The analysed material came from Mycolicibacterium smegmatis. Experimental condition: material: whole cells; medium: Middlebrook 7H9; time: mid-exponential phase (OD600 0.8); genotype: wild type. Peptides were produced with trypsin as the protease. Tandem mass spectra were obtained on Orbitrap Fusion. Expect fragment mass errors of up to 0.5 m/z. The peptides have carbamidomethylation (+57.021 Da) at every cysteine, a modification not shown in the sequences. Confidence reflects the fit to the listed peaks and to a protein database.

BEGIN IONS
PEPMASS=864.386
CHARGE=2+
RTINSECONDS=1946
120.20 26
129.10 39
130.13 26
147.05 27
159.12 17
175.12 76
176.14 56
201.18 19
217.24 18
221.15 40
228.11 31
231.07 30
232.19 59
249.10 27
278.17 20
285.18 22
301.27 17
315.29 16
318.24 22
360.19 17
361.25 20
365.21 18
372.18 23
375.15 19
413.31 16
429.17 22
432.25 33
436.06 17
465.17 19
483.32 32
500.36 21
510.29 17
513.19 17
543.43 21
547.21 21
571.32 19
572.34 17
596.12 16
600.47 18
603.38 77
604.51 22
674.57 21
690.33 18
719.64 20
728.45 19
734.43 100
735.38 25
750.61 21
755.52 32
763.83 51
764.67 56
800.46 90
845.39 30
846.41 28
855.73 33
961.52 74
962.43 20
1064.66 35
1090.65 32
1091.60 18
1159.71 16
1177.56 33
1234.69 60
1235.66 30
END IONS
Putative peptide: FTSGTGSEVQMGNAEGR [confident]
Modifications: none | Formula: C69H110N22O28S | Source protein: Diol/glycerol dehydratase large subunit domain-containing protein (MSMEI_1510, I7FGK5) | Observed mass: 1726.757 Da | Order taken from the database: F1-T2, S3-T5, V9-Q10, G12-N13
Assigned peaks:
734.43 y7
603.38 y6
175.12 y1
961.52 y9
1234.69 y12
232.19 y2
221.15 a2
855.73 parent-H2O++
1177.56 y11
432.25 y4
1090.65 y10
845.39 y8-NH3
1235.66 y12 isotope
249.10 b2
735.38 y7 isotope
318.24 b3-H2O
604.51 y6 isotope
962.43 y9 isotope
361.25 y3
375.15 b4-H2O
1091.60 y10 isotope
365.21 a4